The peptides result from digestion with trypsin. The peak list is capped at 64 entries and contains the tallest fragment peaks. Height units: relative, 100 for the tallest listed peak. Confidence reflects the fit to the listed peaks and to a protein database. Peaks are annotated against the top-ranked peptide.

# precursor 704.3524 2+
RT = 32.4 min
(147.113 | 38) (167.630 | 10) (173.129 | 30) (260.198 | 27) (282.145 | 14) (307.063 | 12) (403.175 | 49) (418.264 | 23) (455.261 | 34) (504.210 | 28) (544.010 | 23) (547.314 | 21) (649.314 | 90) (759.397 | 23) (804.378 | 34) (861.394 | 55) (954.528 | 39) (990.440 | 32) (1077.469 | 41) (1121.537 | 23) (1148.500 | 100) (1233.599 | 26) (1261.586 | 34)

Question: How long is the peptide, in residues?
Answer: Residue count: 12.

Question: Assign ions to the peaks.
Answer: 147.113 is y1, 260.198 is y2, 418.264 is y4, 547.314 is y5, 759.397 is y7, 403.175 is b3, 649.314 is b5, 861.394 is b7, 990.440 is b8, 1077.469 is b9, 1148.500 is b10, 1261.586 is b11, 1233.599 is y11-H2O

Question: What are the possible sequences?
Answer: RMDFVPDESAIK
Match confidence: almost certain
Alternative assignments: none found